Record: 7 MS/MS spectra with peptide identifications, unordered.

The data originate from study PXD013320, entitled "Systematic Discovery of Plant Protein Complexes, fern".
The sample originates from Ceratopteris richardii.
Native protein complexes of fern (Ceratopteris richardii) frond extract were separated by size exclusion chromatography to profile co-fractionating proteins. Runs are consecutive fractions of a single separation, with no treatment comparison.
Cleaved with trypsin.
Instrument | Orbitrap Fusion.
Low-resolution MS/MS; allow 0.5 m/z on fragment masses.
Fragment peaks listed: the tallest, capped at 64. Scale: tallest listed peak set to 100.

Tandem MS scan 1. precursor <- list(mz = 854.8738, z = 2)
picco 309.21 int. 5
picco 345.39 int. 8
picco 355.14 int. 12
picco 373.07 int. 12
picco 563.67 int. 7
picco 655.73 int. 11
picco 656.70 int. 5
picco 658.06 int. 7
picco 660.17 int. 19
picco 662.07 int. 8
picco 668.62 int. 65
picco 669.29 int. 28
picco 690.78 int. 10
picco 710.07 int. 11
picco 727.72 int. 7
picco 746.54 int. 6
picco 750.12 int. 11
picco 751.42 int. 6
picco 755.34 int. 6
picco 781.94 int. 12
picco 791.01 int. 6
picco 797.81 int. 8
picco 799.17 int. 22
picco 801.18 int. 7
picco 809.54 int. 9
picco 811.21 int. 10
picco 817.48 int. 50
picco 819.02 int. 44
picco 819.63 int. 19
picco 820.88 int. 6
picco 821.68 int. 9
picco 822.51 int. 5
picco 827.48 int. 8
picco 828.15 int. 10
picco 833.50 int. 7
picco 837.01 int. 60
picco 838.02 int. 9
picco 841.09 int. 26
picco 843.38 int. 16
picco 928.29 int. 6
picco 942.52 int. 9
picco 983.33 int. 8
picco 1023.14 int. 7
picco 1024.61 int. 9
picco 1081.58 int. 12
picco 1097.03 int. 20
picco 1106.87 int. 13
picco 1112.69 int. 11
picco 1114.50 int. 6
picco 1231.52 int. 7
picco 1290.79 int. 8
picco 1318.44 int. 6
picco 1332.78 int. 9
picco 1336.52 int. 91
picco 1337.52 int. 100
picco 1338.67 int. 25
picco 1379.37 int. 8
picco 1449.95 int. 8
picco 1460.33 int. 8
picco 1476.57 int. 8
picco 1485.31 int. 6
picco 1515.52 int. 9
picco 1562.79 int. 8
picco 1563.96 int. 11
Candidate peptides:
  EGSVPESTDLDTEDSK, 0.90
Chemical formula: C68H109N17O34 | Order taken from the database: E1-V4, P5-T12, E13-K16
Explained peaks:
picco 309.21 int. 5 "unknown"
picco 345.39 int. 8 "unknown"
picco 355.14 int. 12 "b4-H2O"
picco 373.07 int. 12 "b4"
picco 563.67 int. 7 "unknown"
picco 655.73 int. 11 "unknown"
picco 656.70 int. 5 "unknown"
picco 658.06 int. 7 "unknown"
picco 660.17 int. 19 "unknown"
picco 662.07 int. 8 "unknown"
picco 668.62 int. 65 "y12^2"
picco 669.29 int. 28 "unknown"
picco 690.78 int. 10 "unknown"
picco 710.07 int. 11 "unknown"
picco 727.72 int. 7 "unknown"
picco 746.54 int. 6 "unknown"
picco 750.12 int. 11 "unknown"
picco 751.42 int. 6 "unknown"
picco 755.34 int. 6 "unknown"
picco 781.94 int. 12 "unknown"
picco 791.01 int. 6 "unknown"
picco 797.81 int. 8 "unknown"
picco 799.17 int. 22 "unknown"
picco 801.18 int. 7 "unknown"
picco 809.54 int. 9 "unknown"
picco 811.21 int. 10 "unknown"
picco 817.48 int. 50 "unknown"
picco 819.02 int. 44 "unknown"
picco 819.63 int. 19 "unknown"
picco 820.88 int. 6 "unknown"
picco 821.68 int. 9 "unknown"
picco 822.51 int. 5 "unknown"
picco 827.48 int. 8 "unknown"
picco 828.15 int. 10 "unknown"
picco 833.50 int. 7 "unknown"
picco 837.01 int. 60 "unknown"
picco 838.02 int. 9 "unknown"
picco 841.09 int. 26 "unknown"
picco 843.38 int. 16 "unknown"
picco 928.29 int. 6 "unknown"
picco 942.52 int. 9 "unknown"
picco 983.33 int. 8 "unknown"
picco 1023.14 int. 7 "unknown"
picco 1024.61 int. 9 "unknown"
picco 1081.58 int. 12 "unknown"
picco 1097.03 int. 20 "unknown"
picco 1106.87 int. 13 "unknown"
picco 1112.69 int. 11 "unknown"
picco 1114.50 int. 6 "unknown"
picco 1231.52 int. 7 "b12"
picco 1290.79 int. 8 "unknown"
picco 1318.44 int. 6 "y12-H2O"
picco 1332.78 int. 9 "unknown"
picco 1336.52 int. 91 "y12"
picco 1337.52 int. 100 "unknown"
picco 1338.67 int. 25 "unknown"
picco 1379.37 int. 8 "unknown"
picco 1449.95 int. 8 "unknown"
picco 1460.33 int. 8 "unknown"
picco 1476.57 int. 8 "unknown"
picco 1485.31 int. 6 "unknown"
picco 1515.52 int. 9 "unknown"
picco 1562.79 int. 8 "unknown"
picco 1563.96 int. 11 "unknown"

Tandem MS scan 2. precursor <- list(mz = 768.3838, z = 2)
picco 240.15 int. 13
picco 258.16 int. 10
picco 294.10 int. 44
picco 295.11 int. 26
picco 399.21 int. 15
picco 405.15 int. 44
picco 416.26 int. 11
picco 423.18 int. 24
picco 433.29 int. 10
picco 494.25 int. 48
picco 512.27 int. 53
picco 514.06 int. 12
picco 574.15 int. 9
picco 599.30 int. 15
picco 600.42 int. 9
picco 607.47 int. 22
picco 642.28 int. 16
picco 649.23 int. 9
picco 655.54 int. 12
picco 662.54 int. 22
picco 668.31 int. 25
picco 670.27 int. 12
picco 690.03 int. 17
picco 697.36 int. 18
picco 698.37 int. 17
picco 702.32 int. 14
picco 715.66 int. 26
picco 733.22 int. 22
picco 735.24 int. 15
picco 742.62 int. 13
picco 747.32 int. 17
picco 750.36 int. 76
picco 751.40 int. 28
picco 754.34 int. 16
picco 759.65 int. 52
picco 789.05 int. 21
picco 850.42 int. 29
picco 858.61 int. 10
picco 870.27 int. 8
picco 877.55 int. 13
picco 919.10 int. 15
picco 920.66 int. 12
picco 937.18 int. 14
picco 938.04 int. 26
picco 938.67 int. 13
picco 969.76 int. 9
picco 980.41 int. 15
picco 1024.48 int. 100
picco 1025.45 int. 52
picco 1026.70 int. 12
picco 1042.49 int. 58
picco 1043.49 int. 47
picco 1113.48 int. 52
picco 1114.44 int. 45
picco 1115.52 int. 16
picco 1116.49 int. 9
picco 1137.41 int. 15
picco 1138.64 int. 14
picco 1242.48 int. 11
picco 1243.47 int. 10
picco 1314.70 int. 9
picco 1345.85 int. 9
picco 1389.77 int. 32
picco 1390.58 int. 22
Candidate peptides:
  [Acetyl]-VEQLSSDQIAEFK, 0.99
Chemical formula: C67H106N16O25 | Order taken from the database: V1-Q3, D7-Q8
Explained peaks:
picco 240.15 int. 13 "unknown"
picco 258.16 int. 10 "unknown"
picco 294.10 int. 44 "y2"
picco 295.11 int. 26 "unknown"
picco 399.21 int. 15 "b3"
picco 405.15 int. 44 "unknown"
picco 416.26 int. 11 "unknown"
picco 423.18 int. 24 "y3"
picco 433.29 int. 10 "unknown"
picco 494.25 int. 48 "y4"
picco 512.27 int. 53 "b4"
picco 514.06 int. 12 "unknown"
picco 574.15 int. 9 "unknown"
picco 599.30 int. 15 "b5"
picco 600.42 int. 9 "unknown"
picco 607.47 int. 22 "y5"
picco 642.28 int. 16 "unknown"
picco 649.23 int. 9 "unknown"
picco 655.54 int. 12 "unknown"
picco 662.54 int. 22 "unknown"
picco 668.31 int. 25 "b6-H2O"
picco 670.27 int. 12 "unknown"
picco 690.03 int. 17 "unknown"
picco 697.36 int. 18 "unknown"
picco 698.37 int. 17 "unknown"
picco 702.32 int. 14 "unknown"
picco 715.66 int. 26 "unknown"
picco 733.22 int. 22 "unknown"
picco 735.24 int. 15 "unknown"
picco 742.62 int. 13 "unknown"
picco 747.32 int. 17 "unknown"
picco 750.36 int. 76 "unknown"
picco 751.40 int. 28 "unknown"
picco 754.34 int. 16 "unknown"
picco 759.65 int. 52 "parent-H2O^2"
picco 789.05 int. 21 "unknown"
picco 850.42 int. 29 "y7"
picco 858.61 int. 10 "unknown"
picco 870.27 int. 8 "unknown"
picco 877.55 int. 13 "unknown"
picco 919.10 int. 15 "unknown"
picco 920.66 int. 12 "unknown"
picco 937.18 int. 14 "unknown"
picco 938.04 int. 26 "unknown"
picco 938.67 int. 13 "unknown"
picco 969.76 int. 9 "unknown"
picco 980.41 int. 15 "unknown"
picco 1024.48 int. 100 "y9"
picco 1025.45 int. 52 "y9 13C"
picco 1026.70 int. 12 "unknown"
picco 1042.49 int. 58 "b9"
picco 1043.49 int. 47 "b9 13C"
picco 1113.48 int. 52 "b10"
picco 1114.44 int. 45 "b10 13C"
picco 1115.52 int. 16 "unknown"
picco 1116.49 int. 9 "unknown"
picco 1137.41 int. 15 "unknown"
picco 1138.64 int. 14 "unknown"
picco 1242.48 int. 11 "b11"
picco 1243.47 int. 10 "b11 13C"
picco 1314.70 int. 9 "unknown"
picco 1345.85 int. 9 "unknown"
picco 1389.77 int. 32 "b12"
picco 1390.58 int. 22 "b12 13C"

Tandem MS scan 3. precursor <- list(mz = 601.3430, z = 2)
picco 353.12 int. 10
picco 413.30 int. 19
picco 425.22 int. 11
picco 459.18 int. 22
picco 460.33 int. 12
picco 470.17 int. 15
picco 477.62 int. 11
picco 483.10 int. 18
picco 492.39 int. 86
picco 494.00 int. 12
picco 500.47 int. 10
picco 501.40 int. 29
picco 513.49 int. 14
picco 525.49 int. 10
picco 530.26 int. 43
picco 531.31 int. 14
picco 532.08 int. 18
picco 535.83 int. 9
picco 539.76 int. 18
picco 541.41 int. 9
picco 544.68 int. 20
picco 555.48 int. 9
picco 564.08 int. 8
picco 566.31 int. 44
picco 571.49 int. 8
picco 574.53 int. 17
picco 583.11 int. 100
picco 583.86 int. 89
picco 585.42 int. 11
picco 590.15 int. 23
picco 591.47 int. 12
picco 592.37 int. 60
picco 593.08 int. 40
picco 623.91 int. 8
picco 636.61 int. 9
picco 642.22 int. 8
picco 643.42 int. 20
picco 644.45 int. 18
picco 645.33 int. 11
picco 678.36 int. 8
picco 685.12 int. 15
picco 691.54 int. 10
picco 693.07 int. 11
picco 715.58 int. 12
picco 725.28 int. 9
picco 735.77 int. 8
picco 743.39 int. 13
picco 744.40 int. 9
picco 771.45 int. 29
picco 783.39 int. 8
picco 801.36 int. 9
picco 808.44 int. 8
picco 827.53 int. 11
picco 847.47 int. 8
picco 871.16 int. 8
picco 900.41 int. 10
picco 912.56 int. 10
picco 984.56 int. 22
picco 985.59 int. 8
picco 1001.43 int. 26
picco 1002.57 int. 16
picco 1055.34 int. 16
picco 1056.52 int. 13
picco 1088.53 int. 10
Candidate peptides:
  ISTEQLAQIAK, 0.99
Chemical formula: C52H92N14O18 | Order taken from the database: none
Explained peaks:
picco 353.12 int. 10 "unknown"
picco 413.30 int. 19 "unknown"
picco 425.22 int. 11 "unknown"
picco 459.18 int. 22 "y4"
picco 460.33 int. 12 "unknown"
picco 470.17 int. 15 "unknown"
picco 477.62 int. 11 "unknown"
picco 483.10 int. 18 "unknown"
picco 492.39 int. 86 "y9-H2O^2"
picco 494.00 int. 12 "unknown"
picco 500.47 int. 10 "unknown"
picco 501.40 int. 29 "y9^2"
picco 513.49 int. 14 "unknown"
picco 525.49 int. 10 "unknown"
picco 530.26 int. 43 "y5"
picco 531.31 int. 14 "y5 13C"
picco 532.08 int. 18 "unknown"
picco 535.83 int. 9 "unknown"
picco 539.76 int. 18 "unknown"
picco 541.41 int. 9 "unknown"
picco 544.68 int. 20 "unknown"
picco 555.48 int. 9 "unknown"
picco 564.08 int. 8 "unknown"
picco 566.31 int. 44 "unknown"
picco 571.49 int. 8 "unknown"
picco 574.53 int. 17 "unknown"
picco 583.11 int. 100 "unknown"
picco 583.86 int. 89 "unknown"
picco 585.42 int. 11 "unknown"
picco 590.15 int. 23 "unknown"
picco 591.47 int. 12 "unknown"
picco 592.37 int. 60 "parent-H2O^2"
picco 593.08 int. 40 "parent-NH3^2"
picco 623.91 int. 8 "unknown"
picco 636.61 int. 9 "unknown"
picco 642.22 int. 8 "unknown"
picco 643.42 int. 20 "y6"
picco 644.45 int. 18 "unknown"
picco 645.33 int. 11 "unknown"
picco 678.36 int. 8 "unknown"
picco 685.12 int. 15 "unknown"
picco 691.54 int. 10 "unknown"
picco 693.07 int. 11 "unknown"
picco 715.58 int. 12 "unknown"
picco 725.28 int. 9 "b7-H2O"
picco 735.77 int. 8 "unknown"
picco 743.39 int. 13 "b7"
picco 744.40 int. 9 "unknown"
picco 771.45 int. 29 "y7"
picco 783.39 int. 8 "unknown"
picco 801.36 int. 9 "unknown"
picco 808.44 int. 8 "unknown"
picco 827.53 int. 11 "unknown"
picco 847.47 int. 8 "unknown"
picco 871.16 int. 8 "b8"
picco 900.41 int. 10 "y8"
picco 912.56 int. 10 "unknown"
picco 984.56 int. 22 "b9"
picco 985.59 int. 8 "b9 13C"
picco 1001.43 int. 26 "y9"
picco 1002.57 int. 16 "y9 13C"
picco 1055.34 int. 16 "b10"
picco 1056.52 int. 13 "b10 13C"
picco 1088.53 int. 10 "y10"

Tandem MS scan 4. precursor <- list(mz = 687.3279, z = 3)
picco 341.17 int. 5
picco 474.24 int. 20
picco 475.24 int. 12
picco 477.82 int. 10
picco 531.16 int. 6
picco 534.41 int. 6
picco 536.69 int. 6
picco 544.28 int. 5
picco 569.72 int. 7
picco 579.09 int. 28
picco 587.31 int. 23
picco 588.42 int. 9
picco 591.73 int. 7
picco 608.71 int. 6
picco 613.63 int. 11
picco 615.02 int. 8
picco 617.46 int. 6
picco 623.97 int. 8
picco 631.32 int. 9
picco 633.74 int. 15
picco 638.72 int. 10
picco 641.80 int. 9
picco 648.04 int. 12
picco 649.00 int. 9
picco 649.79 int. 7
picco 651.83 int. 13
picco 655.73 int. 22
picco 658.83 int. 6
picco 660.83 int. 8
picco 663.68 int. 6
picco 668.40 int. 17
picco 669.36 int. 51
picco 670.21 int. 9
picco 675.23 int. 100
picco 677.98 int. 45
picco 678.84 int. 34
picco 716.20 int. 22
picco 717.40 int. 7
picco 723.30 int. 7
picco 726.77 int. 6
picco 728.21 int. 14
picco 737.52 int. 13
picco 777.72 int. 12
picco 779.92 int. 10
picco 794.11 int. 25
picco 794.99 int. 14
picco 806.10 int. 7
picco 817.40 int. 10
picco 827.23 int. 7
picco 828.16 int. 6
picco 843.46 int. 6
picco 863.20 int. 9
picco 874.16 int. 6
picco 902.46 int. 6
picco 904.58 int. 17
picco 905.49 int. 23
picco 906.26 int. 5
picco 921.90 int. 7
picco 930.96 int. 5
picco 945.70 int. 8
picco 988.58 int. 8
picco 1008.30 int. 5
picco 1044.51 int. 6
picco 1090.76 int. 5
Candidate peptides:
  SSHLSDEESIASTELPTEK, 0.90
Chemical formula: C85H138N22O37 | Order taken from the database: S1-A11, T13-E14, P16-K19
Explained peaks:
picco 341.17 int. 5 "unknown"
picco 474.24 int. 20 "y4"
picco 475.24 int. 12 "unknown"
picco 477.82 int. 10 "b9-H2O^2"
picco 531.16 int. 6 "unknown"
picco 534.41 int. 6 "unknown"
picco 536.69 int. 6 "unknown"
picco 544.28 int. 5 "unknown"
picco 569.72 int. 7 "b11-H2O^2"
picco 579.09 int. 28 "unknown"
picco 587.31 int. 23 "y5"
picco 588.42 int. 9 "unknown"
picco 591.73 int. 7 "unknown"
picco 608.71 int. 6 "unknown"
picco 613.63 int. 11 "unknown"
picco 615.02 int. 8 "unknown"
picco 617.46 int. 6 "unknown"
picco 623.97 int. 8 "unknown"
picco 631.32 int. 9 "unknown"
picco 633.74 int. 15 "unknown"
picco 638.72 int. 10 "unknown"
picco 641.80 int. 9 "unknown"
picco 648.04 int. 12 "unknown"
picco 649.00 int. 9 "unknown"
picco 649.79 int. 7 "unknown"
picco 651.83 int. 13 "unknown"
picco 655.73 int. 22 "unknown"
picco 658.83 int. 6 "unknown"
picco 660.83 int. 8 "unknown"
picco 663.68 int. 6 "unknown"
picco 668.40 int. 17 "unknown"
picco 669.36 int. 51 "unknown"
picco 670.21 int. 9 "unknown"
picco 675.23 int. 100 "unknown"
picco 677.98 int. 45 "unknown"
picco 678.84 int. 34 "unknown"
picco 716.20 int. 22 "unknown"
picco 717.40 int. 7 "unknown"
picco 723.30 int. 7 "unknown"
picco 726.77 int. 6 "unknown"
picco 728.21 int. 14 "unknown"
picco 737.52 int. 13 "b14^2"
picco 777.72 int. 12 "unknown"
picco 779.92 int. 10 "unknown"
picco 794.11 int. 25 "b15^2"
picco 794.99 int. 14 "unknown"
picco 806.10 int. 7 "unknown"
picco 817.40 int. 10 "y7"
picco 827.23 int. 7 "unknown"
picco 828.16 int. 6 "unknown"
picco 843.46 int. 6 "unknown"
picco 863.20 int. 9 "unknown"
picco 874.16 int. 6 "unknown"
picco 902.46 int. 6 "unknown"
picco 904.58 int. 17 "y8"
picco 905.49 int. 23 "unknown"
picco 906.26 int. 5 "unknown"
picco 921.90 int. 7 "unknown"
picco 930.96 int. 5 "unknown"
picco 945.70 int. 8 "unknown"
picco 988.58 int. 8 "unknown"
picco 1008.30 int. 5 "unknown"
picco 1044.51 int. 6 "unknown"
picco 1090.76 int. 5 "unknown"

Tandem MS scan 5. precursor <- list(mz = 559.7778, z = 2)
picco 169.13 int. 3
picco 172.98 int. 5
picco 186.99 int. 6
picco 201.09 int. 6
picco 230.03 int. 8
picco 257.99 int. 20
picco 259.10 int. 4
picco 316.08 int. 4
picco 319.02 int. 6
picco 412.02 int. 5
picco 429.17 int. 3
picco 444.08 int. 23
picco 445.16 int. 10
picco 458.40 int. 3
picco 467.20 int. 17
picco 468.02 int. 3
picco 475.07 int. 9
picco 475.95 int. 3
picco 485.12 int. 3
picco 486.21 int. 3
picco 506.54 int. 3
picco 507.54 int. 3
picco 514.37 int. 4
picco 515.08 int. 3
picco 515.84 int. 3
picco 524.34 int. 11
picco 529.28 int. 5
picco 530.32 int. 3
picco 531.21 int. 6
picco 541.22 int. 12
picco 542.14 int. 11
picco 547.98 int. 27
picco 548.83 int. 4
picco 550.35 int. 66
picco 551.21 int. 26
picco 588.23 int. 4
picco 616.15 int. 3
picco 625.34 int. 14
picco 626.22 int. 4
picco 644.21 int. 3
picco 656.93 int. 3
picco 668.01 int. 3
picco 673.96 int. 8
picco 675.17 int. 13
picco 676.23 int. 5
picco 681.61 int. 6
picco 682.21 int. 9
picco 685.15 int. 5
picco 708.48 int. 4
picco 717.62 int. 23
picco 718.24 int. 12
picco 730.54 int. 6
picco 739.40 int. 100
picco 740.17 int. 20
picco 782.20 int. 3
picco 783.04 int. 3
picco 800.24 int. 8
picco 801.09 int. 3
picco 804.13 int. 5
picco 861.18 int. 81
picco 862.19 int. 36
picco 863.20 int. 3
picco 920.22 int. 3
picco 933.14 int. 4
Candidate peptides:
  AWGESIGVGDK, 0.99
Chemical formula: C49H75N13O17 | Order taken from the database: G3-E4, G7-V8, G9-K11
Explained peaks:
picco 169.13 int. 3 "unknown"
picco 172.98 int. 5 "unknown"
picco 186.99 int. 6 "unknown"
picco 201.09 int. 6 "unknown"
picco 230.03 int. 8 "a2"
picco 257.99 int. 20 "b2"
picco 259.10 int. 4 "unknown"
picco 316.08 int. 4 "unknown"
picco 319.02 int. 6 "y3"
picco 412.02 int. 5 "unknown"
picco 429.17 int. 3 "unknown"
picco 444.08 int. 23 "b4"
picco 445.16 int. 10 "unknown"
picco 458.40 int. 3 "unknown"
picco 467.20 int. 17 "unknown"
picco 468.02 int. 3 "unknown"
picco 475.07 int. 9 "y5"
picco 475.95 int. 3 "y5 13C"
picco 485.12 int. 3 "unknown"
picco 486.21 int. 3 "unknown"
picco 506.54 int. 3 "unknown"
picco 507.54 int. 3 "unknown"
picco 514.37 int. 4 "unknown"
picco 515.08 int. 3 "unknown"
picco 515.84 int. 3 "unknown"
picco 524.34 int. 11 "y10^2"
picco 529.28 int. 5 "unknown"
picco 530.32 int. 3 "unknown"
picco 531.21 int. 6 "b5"
picco 541.22 int. 12 "unknown"
picco 542.14 int. 11 "unknown"
picco 547.98 int. 27 "unknown"
picco 548.83 int. 4 "unknown"
picco 550.35 int. 66 "parent-H2O^2"
picco 551.21 int. 26 "unknown"
picco 588.23 int. 4 "y6"
picco 616.15 int. 3 "a6"
picco 625.34 int. 14 "unknown"
picco 626.22 int. 4 "unknown"
picco 644.21 int. 3 "b6"
picco 656.93 int. 3 "unknown"
picco 668.01 int. 3 "unknown"
picco 673.96 int. 8 "unknown"
picco 675.17 int. 13 "y7"
picco 676.23 int. 5 "y7 13C"
picco 681.61 int. 6 "unknown"
picco 682.21 int. 9 "unknown"
picco 685.15 int. 5 "unknown"
picco 708.48 int. 4 "unknown"
picco 717.62 int. 23 "unknown"
picco 718.24 int. 12 "unknown"
picco 730.54 int. 6 "unknown"
picco 739.40 int. 100 "unknown"
picco 740.17 int. 20 "unknown"
picco 782.20 int. 3 "b8-H2O"
picco 783.04 int. 3 "unknown"
picco 800.24 int. 8 "b8"
picco 801.09 int. 3 "b8 13C"
picco 804.13 int. 5 "unknown"
picco 861.18 int. 81 "y9"
picco 862.19 int. 36 "y9 13C"
picco 863.20 int. 3 "unknown"
picco 920.22 int. 3 "unknown"
picco 933.14 int. 4 "unknown"

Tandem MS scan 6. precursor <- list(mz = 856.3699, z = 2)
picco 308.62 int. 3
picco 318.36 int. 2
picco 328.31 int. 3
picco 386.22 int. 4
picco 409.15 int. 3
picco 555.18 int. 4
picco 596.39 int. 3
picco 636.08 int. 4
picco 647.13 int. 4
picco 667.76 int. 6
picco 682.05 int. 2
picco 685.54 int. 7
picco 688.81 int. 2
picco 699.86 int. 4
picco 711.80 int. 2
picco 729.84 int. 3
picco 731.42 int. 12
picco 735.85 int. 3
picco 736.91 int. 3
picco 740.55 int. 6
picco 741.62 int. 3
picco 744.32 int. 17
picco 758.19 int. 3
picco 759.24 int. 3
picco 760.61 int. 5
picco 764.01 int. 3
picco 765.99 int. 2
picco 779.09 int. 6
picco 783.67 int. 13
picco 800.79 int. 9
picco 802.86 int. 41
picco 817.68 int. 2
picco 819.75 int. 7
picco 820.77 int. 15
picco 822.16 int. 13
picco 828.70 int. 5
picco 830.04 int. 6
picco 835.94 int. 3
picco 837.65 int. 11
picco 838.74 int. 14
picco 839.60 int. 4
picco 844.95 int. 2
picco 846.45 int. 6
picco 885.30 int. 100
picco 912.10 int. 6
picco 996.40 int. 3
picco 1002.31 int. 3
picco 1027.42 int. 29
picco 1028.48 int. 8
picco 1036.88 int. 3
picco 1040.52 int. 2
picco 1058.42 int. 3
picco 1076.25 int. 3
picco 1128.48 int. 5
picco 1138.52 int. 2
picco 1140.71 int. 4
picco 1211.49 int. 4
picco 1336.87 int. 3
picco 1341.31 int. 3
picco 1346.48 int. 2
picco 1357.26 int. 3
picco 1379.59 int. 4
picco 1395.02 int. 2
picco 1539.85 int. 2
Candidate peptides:
  DALNSAIDEEM[Oxidation]SADSK, 0.90
Chemical formula: C67H110N18O32S | Order taken from the database: D1-A6, M11-K16
Explained peaks:
picco 308.62 int. 3 "unknown"
picco 318.36 int. 2 "unknown"
picco 328.31 int. 3 "unknown"
picco 386.22 int. 4 "a4"
picco 409.15 int. 3 "unknown"
picco 555.18 int. 4 "unknown"
picco 596.39 int. 3 "unknown"
picco 636.08 int. 4 "unknown"
picco 647.13 int. 4 "unknown"
picco 667.76 int. 6 "unknown"
picco 682.05 int. 2 "unknown"
picco 685.54 int. 7 "b7"
picco 688.81 int. 2 "unknown"
picco 699.86 int. 4 "unknown"
picco 711.80 int. 2 "unknown"
picco 729.84 int. 3 "unknown"
picco 731.42 int. 12 "unknown"
picco 735.85 int. 3 "unknown"
picco 736.91 int. 3 "unknown"
picco 740.55 int. 6 "unknown"
picco 741.62 int. 3 "unknown"
picco 744.32 int. 17 "unknown"
picco 758.19 int. 3 "unknown"
picco 759.24 int. 3 "unknown"
picco 760.61 int. 5 "unknown"
picco 764.01 int. 3 "unknown"
picco 765.99 int. 2 "unknown"
picco 779.09 int. 6 "unknown"
picco 783.67 int. 13 "y7"
picco 800.79 int. 9 "b8"
picco 802.86 int. 41 "unknown"
picco 817.68 int. 2 "unknown"
picco 819.75 int. 7 "unknown"
picco 820.77 int. 15 "unknown"
picco 822.16 int. 13 "unknown"
picco 828.70 int. 5 "unknown"
picco 830.04 int. 6 "unknown"
picco 835.94 int. 3 "unknown"
picco 837.65 int. 11 "unknown"
picco 838.74 int. 14 "unknown"
picco 839.60 int. 4 "unknown"
picco 844.95 int. 2 "unknown"
picco 846.45 int. 6 "unknown"
picco 885.30 int. 100 "unknown"
picco 912.10 int. 6 "unknown"
picco 996.40 int. 3 "unknown"
picco 1002.31 int. 3 "unknown"
picco 1027.42 int. 29 "y9"
picco 1028.48 int. 8 "y9 13C"
picco 1036.88 int. 3 "unknown"
picco 1040.52 int. 2 "b10-H2O"
picco 1058.42 int. 3 "b10"
picco 1076.25 int. 3 "unknown"
picco 1128.48 int. 5 "unknown"
picco 1138.52 int. 2 "unknown"
picco 1140.71 int. 4 "y10"
picco 1211.49 int. 4 "unknown"
picco 1336.87 int. 3 "unknown"
picco 1341.31 int. 3 "unknown"
picco 1346.48 int. 2 "unknown"
picco 1357.26 int. 3 "unknown"
picco 1379.59 int. 4 "unknown"
picco 1395.02 int. 2 "unknown"
picco 1539.85 int. 2 "unknown"

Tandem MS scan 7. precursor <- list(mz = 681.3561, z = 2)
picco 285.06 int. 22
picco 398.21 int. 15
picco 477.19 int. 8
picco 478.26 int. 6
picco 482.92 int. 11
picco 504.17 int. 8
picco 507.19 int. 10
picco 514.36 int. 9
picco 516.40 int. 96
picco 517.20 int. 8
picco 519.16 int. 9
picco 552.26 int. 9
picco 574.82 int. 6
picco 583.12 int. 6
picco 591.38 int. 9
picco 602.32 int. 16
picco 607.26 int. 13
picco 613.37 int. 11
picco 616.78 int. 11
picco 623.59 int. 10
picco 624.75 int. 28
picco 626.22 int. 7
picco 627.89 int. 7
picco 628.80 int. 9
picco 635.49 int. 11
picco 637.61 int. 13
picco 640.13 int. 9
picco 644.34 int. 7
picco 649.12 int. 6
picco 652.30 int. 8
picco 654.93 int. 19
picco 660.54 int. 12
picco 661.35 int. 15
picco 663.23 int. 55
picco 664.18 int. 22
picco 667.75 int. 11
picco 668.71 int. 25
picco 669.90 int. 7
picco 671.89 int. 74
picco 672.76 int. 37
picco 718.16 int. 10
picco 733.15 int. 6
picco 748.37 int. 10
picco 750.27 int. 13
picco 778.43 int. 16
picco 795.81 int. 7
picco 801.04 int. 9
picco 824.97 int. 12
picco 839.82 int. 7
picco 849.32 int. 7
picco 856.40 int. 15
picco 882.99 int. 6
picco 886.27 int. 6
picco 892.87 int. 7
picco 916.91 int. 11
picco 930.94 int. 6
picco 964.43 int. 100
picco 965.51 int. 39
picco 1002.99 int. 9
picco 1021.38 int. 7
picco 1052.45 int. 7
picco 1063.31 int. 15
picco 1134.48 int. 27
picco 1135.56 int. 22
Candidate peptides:
  NLGLPNALDGSYK, 0.98
Chemical formula: C60H96N16O20 | Order taken from the database: N1-L2, P5-S11, Y12-K13
Explained peaks:
picco 285.06 int. 22 "b3"
picco 398.21 int. 15 "b4"
picco 477.19 int. 8 "b5-H2O"
picco 478.26 int. 6 "unknown"
picco 482.92 int. 11 "y9^2"
picco 504.17 int. 8 "unknown"
picco 507.19 int. 10 "unknown"
picco 514.36 int. 9 "unknown"
picco 516.40 int. 96 "unknown"
picco 517.20 int. 8 "unknown"
picco 519.16 int. 9 "unknown"
picco 552.26 int. 9 "unknown"
picco 574.82 int. 6 "unknown"
picco 583.12 int. 6 "unknown"
picco 591.38 int. 9 "b6-H2O"
picco 602.32 int. 16 "unknown"
picco 607.26 int. 13 "unknown"
picco 613.37 int. 11 "unknown"
picco 616.78 int. 11 "unknown"
picco 623.59 int. 10 "unknown"
picco 624.75 int. 28 "unknown"
picco 626.22 int. 7 "unknown"
picco 627.89 int. 7 "unknown"
picco 628.80 int. 9 "unknown"
picco 635.49 int. 11 "unknown"
picco 637.61 int. 13 "unknown"
picco 640.13 int. 9 "unknown"
picco 644.34 int. 7 "unknown"
picco 649.12 int. 6 "unknown"
picco 652.30 int. 8 "a7"
picco 654.93 int. 19 "unknown"
picco 660.54 int. 12 "unknown"
picco 661.35 int. 15 "unknown"
picco 663.23 int. 55 "b7-NH3"
picco 664.18 int. 22 "b7-NH3 13C"
picco 667.75 int. 11 "unknown"
picco 668.71 int. 25 "unknown"
picco 669.90 int. 7 "unknown"
picco 671.89 int. 74 "parent-H2O^2"
picco 672.76 int. 37 "unknown"
picco 718.16 int. 10 "unknown"
picco 733.15 int. 6 "unknown"
picco 748.37 int. 10 "unknown"
picco 750.27 int. 13 "unknown"
picco 778.43 int. 16 "unknown"
picco 795.81 int. 7 "unknown"
picco 801.04 int. 9 "unknown"
picco 824.97 int. 12 "unknown"
picco 839.82 int. 7 "unknown"
picco 849.32 int. 7 "y8-H2O"
picco 856.40 int. 15 "unknown"
picco 882.99 int. 6 "unknown"
picco 886.27 int. 6 "unknown"
picco 892.87 int. 7 "unknown"
picco 916.91 int. 11 "unknown"
picco 930.94 int. 6 "unknown"
picco 964.43 int. 100 "y9"
picco 965.51 int. 39 "unknown"
picco 1002.99 int. 9 "unknown"
picco 1021.38 int. 7 "unknown"
picco 1052.45 int. 7 "b11"
picco 1063.31 int. 15 "unknown"
picco 1134.48 int. 27 "y11"
picco 1135.56 int. 22 "y11 13C"